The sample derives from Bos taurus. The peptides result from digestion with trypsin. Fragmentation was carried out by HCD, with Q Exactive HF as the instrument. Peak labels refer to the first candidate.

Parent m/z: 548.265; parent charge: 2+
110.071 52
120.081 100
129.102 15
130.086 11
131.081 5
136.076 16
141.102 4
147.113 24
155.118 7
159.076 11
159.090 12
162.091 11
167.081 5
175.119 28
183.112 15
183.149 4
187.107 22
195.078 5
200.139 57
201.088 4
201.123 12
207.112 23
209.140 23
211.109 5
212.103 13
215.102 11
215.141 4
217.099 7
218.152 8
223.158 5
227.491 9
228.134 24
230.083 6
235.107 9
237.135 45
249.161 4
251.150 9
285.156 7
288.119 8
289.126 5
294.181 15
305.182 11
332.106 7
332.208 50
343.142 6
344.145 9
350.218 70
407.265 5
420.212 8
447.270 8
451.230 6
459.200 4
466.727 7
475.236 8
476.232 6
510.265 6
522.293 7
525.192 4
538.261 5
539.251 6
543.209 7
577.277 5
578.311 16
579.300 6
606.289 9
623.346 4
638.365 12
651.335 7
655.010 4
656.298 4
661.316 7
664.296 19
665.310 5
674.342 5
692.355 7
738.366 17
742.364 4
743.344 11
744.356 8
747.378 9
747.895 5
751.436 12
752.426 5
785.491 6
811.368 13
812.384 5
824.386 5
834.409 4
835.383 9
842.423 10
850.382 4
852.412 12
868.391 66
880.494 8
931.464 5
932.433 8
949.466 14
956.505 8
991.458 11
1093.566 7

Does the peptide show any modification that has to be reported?
None.

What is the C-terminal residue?
R, that is, arginine.

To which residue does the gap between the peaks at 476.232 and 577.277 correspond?
A gap of 101.045 fits threonine (T), residue mass 101.048.

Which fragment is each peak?
y1 +R = 175.119; y3 +WD = 476.232; y4 +T = 577.277; y5 +S = 664.296; y6 +F = 811.368; y7 +G = 868.391; b2 +NL = 228.134; b3 +G = 285.156; y3-NH3 = 459.200; y7-H2O = 850.382; b2-NH3 = 211.109; a2 = 200.139; p-H2O^2 = 539.251; imm(F) = 120.081; imm(W) = 159.090

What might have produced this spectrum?
- NLGFSTWDR: 99%
Looks chimeric with: HVIPMNPNTDDLFK/3 at m/z 547.61, with y1 = 147.113; b2 = 237.135; y2 = 294.181; b3 = 350.218; y3 = 407.265; b4 = 447.270; y4 = 522.293; b5 = 578.311; b6 = 692.355; y6 = 738.366; y7 = 852.412; y8 = 949.466